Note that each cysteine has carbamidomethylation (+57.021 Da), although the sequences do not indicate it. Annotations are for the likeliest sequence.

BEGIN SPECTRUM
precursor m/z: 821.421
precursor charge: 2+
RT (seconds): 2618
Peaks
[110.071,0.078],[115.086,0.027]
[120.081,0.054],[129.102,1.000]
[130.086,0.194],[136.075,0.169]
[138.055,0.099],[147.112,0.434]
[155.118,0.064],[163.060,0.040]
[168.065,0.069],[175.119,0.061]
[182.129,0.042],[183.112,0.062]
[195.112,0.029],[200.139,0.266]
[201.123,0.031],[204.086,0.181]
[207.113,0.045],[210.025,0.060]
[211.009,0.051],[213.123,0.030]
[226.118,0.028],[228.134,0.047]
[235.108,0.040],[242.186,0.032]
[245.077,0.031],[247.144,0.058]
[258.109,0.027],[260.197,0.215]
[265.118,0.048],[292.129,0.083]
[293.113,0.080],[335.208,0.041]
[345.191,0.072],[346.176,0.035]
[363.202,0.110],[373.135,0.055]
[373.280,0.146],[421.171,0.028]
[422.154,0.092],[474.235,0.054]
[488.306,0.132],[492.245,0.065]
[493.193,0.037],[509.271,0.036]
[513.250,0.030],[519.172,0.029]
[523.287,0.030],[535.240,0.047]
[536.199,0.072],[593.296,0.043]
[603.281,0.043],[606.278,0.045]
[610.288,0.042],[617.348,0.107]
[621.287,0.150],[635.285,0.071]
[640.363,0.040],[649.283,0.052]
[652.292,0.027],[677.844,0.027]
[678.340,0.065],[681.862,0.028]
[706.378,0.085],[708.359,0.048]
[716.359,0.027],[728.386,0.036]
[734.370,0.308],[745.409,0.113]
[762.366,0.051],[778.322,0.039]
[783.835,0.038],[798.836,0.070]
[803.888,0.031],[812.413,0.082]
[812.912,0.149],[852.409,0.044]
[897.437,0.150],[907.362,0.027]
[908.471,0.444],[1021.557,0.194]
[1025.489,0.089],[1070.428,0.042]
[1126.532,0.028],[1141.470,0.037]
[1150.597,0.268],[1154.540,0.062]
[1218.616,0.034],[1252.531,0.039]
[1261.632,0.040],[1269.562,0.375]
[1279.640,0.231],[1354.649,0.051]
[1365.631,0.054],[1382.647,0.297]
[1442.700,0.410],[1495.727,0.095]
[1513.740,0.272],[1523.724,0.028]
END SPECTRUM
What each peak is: [(147.112, "y1"), (260.197, "y2"), (373.280, "y3"), (488.306, "y4"), (617.348, "y5"), (745.409, "y6"), (908.471, "y7"), (1021.557, "y8"), (1150.597, "y9"), (1279.640, "y10"), (1442.700, "y11"), (1513.740, "y12"), (200.139, "b2"), (363.202, "b3"), (492.245, "b4"), (621.287, "b5"), (734.370, "b6"), (897.437, "b7"), (1025.489, "b8"), (513.250, "b8^2"), (1154.540, "b9"), (1269.562, "b10"), (635.285, "b10^2"), (1382.647, "b11"), (1495.727, "b12"), (129.102, "y1-H2O"), (130.086, "y1-NH3"), (242.186, "y2-H2O"), (728.386, "y6-NH3"), (1261.632, "y10-H2O"), (182.129, "b2-H2O"), (183.112, "b2-NH3"), (345.191, "b3-H2O"), (346.176, "b3-NH3"), (474.235, "b4-H2O"), (603.281, "b5-H2O"), (716.359, "b6-H2O"), (1252.531, "b10-NH3"), (1365.631, "b11-NH3"), (335.208, "a3"), (593.296, "a5"), (706.378, "a6"), (1126.532, "a9"), (1354.649, "a11"), (812.413, "parent-H2O^2"), (812.912, "parent-NH3^2"), (207.113, "int. AY-CO"), (235.108, "int. AY"), (245.077, "int. ED"), (258.109, "int. QE"), (265.118, "int. YE-CO"), (292.129, "int. YQ"), (293.113, "int. YE"), (373.135, "int. QED"), (421.171, "int. YQE"), (422.154, "int. YEE"), (493.193, "int. AYEE"), (535.240, "int. YEEI"), (536.199, "int. YQED"), (136.075, "imm Y")]
First choice: KAYEEIYQEDLIK [secure]
Explained intensity: 81%
Bonds covered: 12 of 12
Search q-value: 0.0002
Neutral mass: 1640.827 Da
Order not fixed by the main ion series: none

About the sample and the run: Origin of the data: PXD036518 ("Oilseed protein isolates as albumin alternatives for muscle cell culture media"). Peptides were produced with trypsin as the protease. Mass spectrometer: Orbitrap Exploris 480. Fragmentation method: HCD.